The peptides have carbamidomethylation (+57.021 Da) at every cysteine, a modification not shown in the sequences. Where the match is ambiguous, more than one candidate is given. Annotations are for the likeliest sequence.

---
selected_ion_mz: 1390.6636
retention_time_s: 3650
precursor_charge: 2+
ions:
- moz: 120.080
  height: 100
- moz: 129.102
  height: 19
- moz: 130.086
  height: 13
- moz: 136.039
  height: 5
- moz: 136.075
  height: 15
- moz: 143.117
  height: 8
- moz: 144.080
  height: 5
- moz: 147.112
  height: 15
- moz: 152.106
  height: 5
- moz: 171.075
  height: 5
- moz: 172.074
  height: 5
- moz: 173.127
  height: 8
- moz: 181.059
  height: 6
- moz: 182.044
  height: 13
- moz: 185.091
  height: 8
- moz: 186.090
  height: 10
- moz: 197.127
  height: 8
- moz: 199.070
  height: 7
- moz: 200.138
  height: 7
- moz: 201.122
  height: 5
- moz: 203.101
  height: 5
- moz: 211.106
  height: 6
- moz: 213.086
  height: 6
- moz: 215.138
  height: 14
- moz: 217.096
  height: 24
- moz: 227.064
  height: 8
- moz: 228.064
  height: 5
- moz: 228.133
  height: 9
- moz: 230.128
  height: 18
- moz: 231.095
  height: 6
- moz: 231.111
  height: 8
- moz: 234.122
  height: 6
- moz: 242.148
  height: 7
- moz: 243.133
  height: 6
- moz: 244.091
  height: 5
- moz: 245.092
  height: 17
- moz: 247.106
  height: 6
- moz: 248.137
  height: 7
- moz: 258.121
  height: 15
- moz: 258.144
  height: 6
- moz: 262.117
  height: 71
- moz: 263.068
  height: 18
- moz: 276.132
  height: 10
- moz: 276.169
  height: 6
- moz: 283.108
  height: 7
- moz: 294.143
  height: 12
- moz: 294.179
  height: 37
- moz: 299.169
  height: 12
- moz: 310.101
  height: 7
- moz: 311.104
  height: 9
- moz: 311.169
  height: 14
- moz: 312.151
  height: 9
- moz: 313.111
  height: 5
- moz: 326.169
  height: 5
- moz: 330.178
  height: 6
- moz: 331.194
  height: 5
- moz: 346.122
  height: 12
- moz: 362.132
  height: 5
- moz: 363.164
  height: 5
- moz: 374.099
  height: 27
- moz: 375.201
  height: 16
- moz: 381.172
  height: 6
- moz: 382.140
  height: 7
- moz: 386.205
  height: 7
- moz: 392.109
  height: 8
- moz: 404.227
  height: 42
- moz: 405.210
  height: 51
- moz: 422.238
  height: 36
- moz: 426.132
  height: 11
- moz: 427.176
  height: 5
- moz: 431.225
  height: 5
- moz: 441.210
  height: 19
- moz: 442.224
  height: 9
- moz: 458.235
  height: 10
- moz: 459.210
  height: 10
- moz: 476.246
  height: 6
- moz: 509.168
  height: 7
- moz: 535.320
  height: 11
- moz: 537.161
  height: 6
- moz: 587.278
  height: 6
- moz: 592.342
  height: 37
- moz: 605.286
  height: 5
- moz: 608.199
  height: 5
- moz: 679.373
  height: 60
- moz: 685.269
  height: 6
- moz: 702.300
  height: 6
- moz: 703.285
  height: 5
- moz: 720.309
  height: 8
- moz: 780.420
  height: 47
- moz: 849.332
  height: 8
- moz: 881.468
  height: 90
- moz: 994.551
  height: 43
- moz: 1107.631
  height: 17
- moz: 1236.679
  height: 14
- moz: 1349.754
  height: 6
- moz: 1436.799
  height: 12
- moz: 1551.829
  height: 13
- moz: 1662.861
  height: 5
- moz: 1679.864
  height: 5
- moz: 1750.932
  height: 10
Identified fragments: 120.080 (immonium F) | 129.102 (y1-H2O+) | 130.086 (y1-NH3+) | 136.075 (immonium Y) | 147.112 (y1+) | 173.127 (internal SI-CO) | 185.091 (internal TT-H2O) | 197.127 (internal LT-H2O) | 200.138 (internal NL-CO) | 201.122 (internal SI) | 203.101 (internal TT) | 213.086 (internal TE-H2O) | 215.138 (internal LT) | 228.133 (internal NL) | 231.095 (internal TE) | 234.122 (a2+) | 242.148 (internal IQ) | 243.133 (internal IE) | 244.091 (internal QD) | 245.092 (b2-NH3+) | 248.137 (internal QF-CO) | 258.144 (internal SGI) | 262.117 (b2+) | 263.068 (internal DM(+15.99)) | 276.132 (internal QF) | 276.169 (y2-H2O+) | 283.108 (internal M(+15.99)Y-CO) | 294.179 (y2+) | 299.169 (internal GIQ) | 311.104 (internal M(+15.99)Y) | 346.122 (internal TED) | 363.164 (internal YAQ) | 374.099 (internal EDM(+15.99)-H2O) | 375.201 (b3+) | 382.140 (internal M(+15.99)YA) | 392.109 (internal EDM(+15.99)) | 404.227 (y3-H2O+) | 405.210 (y3-NH3+) | 422.238 (y3+) | 426.132 (internal DM(+15.99)Y) | 458.235 (b4-H2O+) | 476.246 (b4+) | 535.320 (y4+) | 587.278 (b5-H2O+) | 592.342 (y5+) | 605.286 (b5+) | 679.373 (y6+) | 702.300 (b6-H2O+) | 703.285 (b6-NH3+) | 720.309 (b6+) | 780.420 (y7+) | 849.332 (b7-H2O+) | 881.468 (y8+) | 994.551 (y9+) | 1107.631 (y10+) | 1236.679 (y11+) | 1349.754 (y12+) | 1436.799 (y13+) | 1551.829 (y14+) | 1662.861 (y15-NH3+) | 1679.864 (y15+) | 1750.932 (y16+)
Match: FNLTEDM(+15.99)YAQDSIELLTTSGIQFK - confident, 99%
PTMs: oxidation on M7
Precursor mass error: -4.9 ppm
Backbone bonds with an ion: 21 of 23
Protein match: CCR4-NOT transcription complex subunit 7 (CNOT7, Q9UIV1)
Position in protein: 101-124
Organism: Homo sapiens
Stretches of unproven order: F1-N2, M7-Y8

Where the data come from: Species of origin: Homo sapiens. Digestion: trypsin. Fragmentation by HCD.